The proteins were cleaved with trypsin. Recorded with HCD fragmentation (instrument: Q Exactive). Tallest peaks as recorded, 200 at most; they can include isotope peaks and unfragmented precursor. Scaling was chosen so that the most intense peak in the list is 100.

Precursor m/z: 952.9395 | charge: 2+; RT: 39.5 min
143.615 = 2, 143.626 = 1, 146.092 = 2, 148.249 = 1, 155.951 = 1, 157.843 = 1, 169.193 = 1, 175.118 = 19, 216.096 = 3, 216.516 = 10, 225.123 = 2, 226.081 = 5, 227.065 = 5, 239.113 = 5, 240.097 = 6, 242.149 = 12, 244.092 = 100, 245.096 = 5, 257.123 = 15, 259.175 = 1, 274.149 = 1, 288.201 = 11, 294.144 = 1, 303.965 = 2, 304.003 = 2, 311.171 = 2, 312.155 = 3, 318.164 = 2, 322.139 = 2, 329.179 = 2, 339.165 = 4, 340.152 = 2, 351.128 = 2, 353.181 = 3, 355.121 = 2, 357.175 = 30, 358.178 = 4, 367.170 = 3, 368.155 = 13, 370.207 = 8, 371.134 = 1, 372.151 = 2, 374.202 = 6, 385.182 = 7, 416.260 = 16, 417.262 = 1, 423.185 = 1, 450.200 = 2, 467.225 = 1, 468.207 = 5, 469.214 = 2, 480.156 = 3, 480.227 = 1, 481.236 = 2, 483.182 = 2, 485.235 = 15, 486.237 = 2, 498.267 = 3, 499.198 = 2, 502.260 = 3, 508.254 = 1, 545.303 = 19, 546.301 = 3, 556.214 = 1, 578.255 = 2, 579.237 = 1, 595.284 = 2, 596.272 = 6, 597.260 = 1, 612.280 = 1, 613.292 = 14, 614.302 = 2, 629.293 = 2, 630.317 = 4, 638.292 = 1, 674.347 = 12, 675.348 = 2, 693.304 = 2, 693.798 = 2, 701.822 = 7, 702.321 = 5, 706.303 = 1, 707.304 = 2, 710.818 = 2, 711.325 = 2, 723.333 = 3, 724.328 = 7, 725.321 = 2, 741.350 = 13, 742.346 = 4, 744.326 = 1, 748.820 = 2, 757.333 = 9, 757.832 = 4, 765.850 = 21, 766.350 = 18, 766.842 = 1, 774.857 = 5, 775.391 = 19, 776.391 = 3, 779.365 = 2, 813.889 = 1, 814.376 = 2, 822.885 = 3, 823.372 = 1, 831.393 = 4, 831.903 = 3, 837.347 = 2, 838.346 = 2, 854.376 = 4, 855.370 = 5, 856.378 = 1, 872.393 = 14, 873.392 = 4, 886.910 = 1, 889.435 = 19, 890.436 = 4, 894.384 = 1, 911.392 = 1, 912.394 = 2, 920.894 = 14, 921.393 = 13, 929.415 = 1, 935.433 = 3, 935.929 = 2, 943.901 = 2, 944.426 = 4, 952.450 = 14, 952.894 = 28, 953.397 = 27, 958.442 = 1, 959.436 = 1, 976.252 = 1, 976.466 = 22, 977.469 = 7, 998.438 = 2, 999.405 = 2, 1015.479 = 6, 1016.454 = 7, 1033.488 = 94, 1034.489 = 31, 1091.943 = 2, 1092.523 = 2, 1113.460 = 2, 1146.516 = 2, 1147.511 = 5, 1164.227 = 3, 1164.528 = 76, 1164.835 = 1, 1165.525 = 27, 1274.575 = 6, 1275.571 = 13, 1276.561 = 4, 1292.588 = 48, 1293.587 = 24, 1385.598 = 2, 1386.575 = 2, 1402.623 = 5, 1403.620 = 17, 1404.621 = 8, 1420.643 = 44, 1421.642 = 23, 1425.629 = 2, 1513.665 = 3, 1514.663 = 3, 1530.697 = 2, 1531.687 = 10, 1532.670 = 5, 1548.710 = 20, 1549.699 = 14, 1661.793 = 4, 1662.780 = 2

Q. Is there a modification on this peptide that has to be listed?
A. No reportable modification.

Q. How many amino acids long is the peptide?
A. The peptide has 16 residues.

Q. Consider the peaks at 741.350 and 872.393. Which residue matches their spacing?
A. The residue matching the gap of 131.043 is methionine (M), residue mass 131.040.

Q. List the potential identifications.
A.
#1 DQIQQQMGSNTEEQIR (confidence 0.99)

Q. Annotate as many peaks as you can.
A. y1 = 175.12 | y2 = 288.20 | y3 = 416.26 | y4 = 545.30 | y5 = 674.35 | y6 = 775.39 | y7 = 889.44 | y8 = 976.47 | y9 = 1033.49 | y10 = 1164.53 | y11 = 1292.59 | y12 = 1420.64 | y13 = 1548.71 | y13^2 = 774.86 | y14 = 1661.79 | y14^2 = 831.39 | b2 = 244.09 | b3 = 357.18 | b4 = 485.24 | b5 = 613.29 | b6 = 741.35 | b7 = 872.39 | b8 = 929.42 | y8-17^2 = 480.23 | y9-18 = 1015.48 | y10-18 = 1146.52 | y10-17 = 1147.51 | y11-18 = 1274.58 | y11-17 = 1275.57 | y12-18 = 1402.62 | y12-17 = 1403.62 | y12-18^2 = 701.82 | y13-18 = 1530.70 | y13-17 = 1531.69 | y13-18^2 = 765.85 | y14-17^2 = 822.89 | y15-17^2 = 886.91 | b2-18 = 226.08 | b2-17 = 227.07 | b3-18 = 339.17 | b3-17 = 340.15 | b4-18 = 467.23 | b4-17 = 468.21 | b5-18 = 595.28 | b5-17 = 596.27 | b6-18 = 723.33 | b6-17 = 724.33 | b7-18 = 854.38 | b7-17 = 855.37 | b8-17 = 912.39 | b9-18 = 998.44 | b10-17 = 1113.46 | a2 = 216.10 | a3 = 329.18 | p-17^2 = 944.43 | int QI = 242.15 | int QQ = 257.12 | int QIQ = 370.21 | int QQQ = 385.18 | int QIQQ = 498.27 | b2+i = 245.10 | b3+i = 358.18 | y3+i = 417.26 | b4-17+i = 469.21 | b4+i = 486.24 | y4+i = 546.30 | b5+i = 614.30 | y5+i = 675.35 | y12-18^2+i = 702.32 | b6+i = 742.35 | y13-18^2+i = 766.35 | y6+i = 776.39 | b7-17+i = 856.38 | b7+i = 873.39 | y7+i = 890.44 | y8+i = 977.47 | y9+i = 1034.49 | y10+i = 1165.53 | y11+i = 1293.59 | y12-17+i = 1404.62 | y12+i = 1421.64

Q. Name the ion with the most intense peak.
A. The peak at m/z 244.092 belongs to b2, i.e. the first 2 residues (DQ), charge 1+.

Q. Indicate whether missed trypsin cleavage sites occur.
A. None present.

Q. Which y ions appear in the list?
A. y1, y2, y3, y4, y5, y6, y7, y8, y9, y10, y11, y12, y13 and y14.

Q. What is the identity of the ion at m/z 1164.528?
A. m/z 1164.528 is due to y10, that is, the last 10 residues (MGSNTEEQIR), charge 1+.